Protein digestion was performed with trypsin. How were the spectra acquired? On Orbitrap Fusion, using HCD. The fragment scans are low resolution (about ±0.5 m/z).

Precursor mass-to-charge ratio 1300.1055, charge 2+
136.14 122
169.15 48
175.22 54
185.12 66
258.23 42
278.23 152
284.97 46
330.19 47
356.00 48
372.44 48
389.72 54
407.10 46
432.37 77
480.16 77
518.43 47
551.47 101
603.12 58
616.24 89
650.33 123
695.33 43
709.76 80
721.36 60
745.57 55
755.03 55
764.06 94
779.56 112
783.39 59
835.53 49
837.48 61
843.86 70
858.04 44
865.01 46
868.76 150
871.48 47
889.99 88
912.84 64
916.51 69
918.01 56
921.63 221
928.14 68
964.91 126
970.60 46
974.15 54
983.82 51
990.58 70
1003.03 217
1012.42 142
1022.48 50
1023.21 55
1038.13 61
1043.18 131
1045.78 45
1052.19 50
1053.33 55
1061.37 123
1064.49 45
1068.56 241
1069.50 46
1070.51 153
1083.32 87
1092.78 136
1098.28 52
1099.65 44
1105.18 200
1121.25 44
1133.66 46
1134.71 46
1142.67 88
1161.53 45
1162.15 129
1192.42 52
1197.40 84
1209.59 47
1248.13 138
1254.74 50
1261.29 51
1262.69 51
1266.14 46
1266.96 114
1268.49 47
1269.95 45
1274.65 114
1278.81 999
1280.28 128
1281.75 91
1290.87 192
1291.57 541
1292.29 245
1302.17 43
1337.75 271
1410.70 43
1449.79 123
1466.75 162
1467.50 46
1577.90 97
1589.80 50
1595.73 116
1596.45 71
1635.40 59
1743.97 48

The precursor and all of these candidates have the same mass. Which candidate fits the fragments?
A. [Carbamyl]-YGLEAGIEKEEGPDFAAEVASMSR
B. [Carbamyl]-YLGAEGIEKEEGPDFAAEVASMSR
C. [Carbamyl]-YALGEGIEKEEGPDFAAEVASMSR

(C)
The b and y ion matches total 16 for A, 16 for B and 19 for C.

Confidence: 85%
Annotated peaks:
* 175.22 = y1 +R
* 480.16 = y4 +SMS
* 551.47 = y5 +A
* 650.33 = y6 +V
* 779.56 = y7 +E
* 921.63 = y9 +AA
* 1068.56 = y10 +F
* 1337.75 = y13 +GPD
* 1466.75 = y14 +E
* 1595.73 = y15 +E
* 1012.42 = y19++
* 1105.18 = y21++ +GE
* 1197.40 = y23++ +AL
* 278.23 = b2 +[Carbamyl]-YA
* 1133.66 = b10
* 1449.79 = y14-NH3
* 1003.03 = y19-H2O++
* 616.24 = b6-H2O
* 1291.57 = prec-H2O++
* 136.14 = immonium Y
* 1069.50 = y10 isotope